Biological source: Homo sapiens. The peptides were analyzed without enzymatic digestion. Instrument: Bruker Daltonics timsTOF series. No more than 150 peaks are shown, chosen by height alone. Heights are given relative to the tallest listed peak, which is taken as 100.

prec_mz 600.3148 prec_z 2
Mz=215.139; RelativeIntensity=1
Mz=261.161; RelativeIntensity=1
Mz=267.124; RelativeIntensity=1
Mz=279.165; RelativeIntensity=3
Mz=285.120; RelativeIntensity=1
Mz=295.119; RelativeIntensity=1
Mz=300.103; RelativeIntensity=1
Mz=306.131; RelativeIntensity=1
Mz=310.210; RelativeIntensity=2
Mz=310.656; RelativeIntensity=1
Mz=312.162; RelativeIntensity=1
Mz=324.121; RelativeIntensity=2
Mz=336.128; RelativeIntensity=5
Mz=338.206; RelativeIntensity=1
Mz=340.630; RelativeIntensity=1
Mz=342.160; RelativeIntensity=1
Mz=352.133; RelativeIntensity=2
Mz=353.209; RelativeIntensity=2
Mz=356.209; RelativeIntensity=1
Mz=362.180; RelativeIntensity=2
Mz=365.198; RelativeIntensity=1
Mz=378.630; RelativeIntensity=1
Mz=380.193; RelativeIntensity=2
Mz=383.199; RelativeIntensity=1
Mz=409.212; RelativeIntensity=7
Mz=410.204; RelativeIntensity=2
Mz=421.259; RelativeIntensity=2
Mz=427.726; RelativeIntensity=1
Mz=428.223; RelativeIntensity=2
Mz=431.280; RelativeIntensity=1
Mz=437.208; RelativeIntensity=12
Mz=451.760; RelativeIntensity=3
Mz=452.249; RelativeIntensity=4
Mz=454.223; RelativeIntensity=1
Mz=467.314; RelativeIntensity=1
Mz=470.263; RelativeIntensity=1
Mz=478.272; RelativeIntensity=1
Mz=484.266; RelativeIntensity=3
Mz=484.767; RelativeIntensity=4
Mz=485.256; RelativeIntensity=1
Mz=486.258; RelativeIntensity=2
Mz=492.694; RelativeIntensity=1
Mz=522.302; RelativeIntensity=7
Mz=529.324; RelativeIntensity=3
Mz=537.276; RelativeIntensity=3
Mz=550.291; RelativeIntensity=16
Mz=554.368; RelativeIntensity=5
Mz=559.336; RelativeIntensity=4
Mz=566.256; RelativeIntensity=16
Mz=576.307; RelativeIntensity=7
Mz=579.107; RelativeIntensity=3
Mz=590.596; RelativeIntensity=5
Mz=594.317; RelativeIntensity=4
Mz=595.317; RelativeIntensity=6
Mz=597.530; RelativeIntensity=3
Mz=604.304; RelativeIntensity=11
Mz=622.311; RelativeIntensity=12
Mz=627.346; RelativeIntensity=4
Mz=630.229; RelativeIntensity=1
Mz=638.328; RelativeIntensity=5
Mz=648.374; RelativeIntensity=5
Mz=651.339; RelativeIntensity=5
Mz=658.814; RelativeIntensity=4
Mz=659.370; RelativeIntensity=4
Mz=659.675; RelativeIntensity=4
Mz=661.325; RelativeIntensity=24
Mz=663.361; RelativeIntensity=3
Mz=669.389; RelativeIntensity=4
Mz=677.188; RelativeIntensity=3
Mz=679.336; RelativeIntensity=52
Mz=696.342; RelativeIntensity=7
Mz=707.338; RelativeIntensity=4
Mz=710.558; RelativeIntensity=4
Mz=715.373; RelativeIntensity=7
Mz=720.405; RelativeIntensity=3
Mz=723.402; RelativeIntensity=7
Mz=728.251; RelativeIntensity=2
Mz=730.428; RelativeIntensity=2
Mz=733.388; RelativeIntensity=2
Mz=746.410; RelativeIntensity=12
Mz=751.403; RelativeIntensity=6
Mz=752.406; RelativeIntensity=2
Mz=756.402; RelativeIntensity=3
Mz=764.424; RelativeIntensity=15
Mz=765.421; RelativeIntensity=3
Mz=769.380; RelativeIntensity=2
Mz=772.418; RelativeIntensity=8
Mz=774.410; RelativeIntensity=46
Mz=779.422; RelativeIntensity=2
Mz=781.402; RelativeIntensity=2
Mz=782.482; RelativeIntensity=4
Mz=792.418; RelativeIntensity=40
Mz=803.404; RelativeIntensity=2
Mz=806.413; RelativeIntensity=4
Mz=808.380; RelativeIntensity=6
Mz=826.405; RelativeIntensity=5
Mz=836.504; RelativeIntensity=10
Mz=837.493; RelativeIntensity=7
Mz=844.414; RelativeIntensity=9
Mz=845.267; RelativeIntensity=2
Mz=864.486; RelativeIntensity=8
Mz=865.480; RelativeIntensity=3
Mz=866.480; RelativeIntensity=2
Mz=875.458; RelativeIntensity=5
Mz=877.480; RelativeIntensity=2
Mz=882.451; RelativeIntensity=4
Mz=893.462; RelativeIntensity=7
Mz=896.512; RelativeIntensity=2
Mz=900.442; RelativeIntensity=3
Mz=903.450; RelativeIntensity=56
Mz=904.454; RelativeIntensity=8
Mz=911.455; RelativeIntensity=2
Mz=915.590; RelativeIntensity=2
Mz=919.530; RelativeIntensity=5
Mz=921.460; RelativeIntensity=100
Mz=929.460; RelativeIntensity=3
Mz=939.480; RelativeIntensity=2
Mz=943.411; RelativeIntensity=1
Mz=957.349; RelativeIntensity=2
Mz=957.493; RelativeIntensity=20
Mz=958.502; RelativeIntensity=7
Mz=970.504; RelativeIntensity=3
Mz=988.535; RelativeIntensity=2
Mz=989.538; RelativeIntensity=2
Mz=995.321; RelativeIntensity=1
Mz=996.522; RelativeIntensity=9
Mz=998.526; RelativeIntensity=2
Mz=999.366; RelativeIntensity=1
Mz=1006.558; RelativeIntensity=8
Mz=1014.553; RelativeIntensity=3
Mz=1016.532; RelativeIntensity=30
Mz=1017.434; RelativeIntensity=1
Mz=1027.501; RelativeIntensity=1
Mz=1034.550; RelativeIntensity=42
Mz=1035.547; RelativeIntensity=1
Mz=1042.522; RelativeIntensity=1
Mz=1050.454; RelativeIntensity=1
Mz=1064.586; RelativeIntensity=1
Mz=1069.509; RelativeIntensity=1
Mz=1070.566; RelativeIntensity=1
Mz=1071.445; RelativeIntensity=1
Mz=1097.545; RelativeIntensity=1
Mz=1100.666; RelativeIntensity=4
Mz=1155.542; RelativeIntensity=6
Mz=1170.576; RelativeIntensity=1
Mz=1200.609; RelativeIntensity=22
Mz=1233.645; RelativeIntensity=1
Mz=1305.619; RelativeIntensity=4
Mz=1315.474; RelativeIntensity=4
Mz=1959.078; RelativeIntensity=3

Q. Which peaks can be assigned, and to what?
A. 279.165 y2; 715.373 y6; 844.414 y7; 957.493 y8; 1070.566 y9; 356.209 b3; 485.256 b4; 622.311 b5; 679.336 b6; 792.418 b7; 921.460 b8; 1034.550 b9; 261.161 y2-H2O; 826.405 y7-H2O; 939.480 y8-H2O; 338.206 b3-H2O; 604.304 b5-H2O; 661.325 b6-H2O; 774.410 b7-H2O; 903.450 b8-H2O; 1016.532 b9-H2O; 215.139 a2; 594.317 a5; 651.339 a6; 764.424 a7; 893.462 a8; 1006.558 a9; 362.180 internal-IEH-H2O; 380.193 internal-IEH; 437.208 internal-IEHG; 765.421 a7 isotope; 904.454 b8-H2O isotope; 958.502 y8 isotope; 1035.547 b9 isotope

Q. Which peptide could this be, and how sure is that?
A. EIIEHGIELF [99%]

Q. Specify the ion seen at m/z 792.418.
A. The signal at m/z 792.418 is annotated b7: the first 7 residues (EIIEHGI), charge 1+.

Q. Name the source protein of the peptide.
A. Brefeldin A-inhibited guanine nucleotide-exchange protein 2 (ARFGEF2, Q9Y6D5), residues 645 to 654.

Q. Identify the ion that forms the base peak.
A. Peak m/z 921.460 -> b8: the first 8 residues (EIIEHGIE), charge 1+.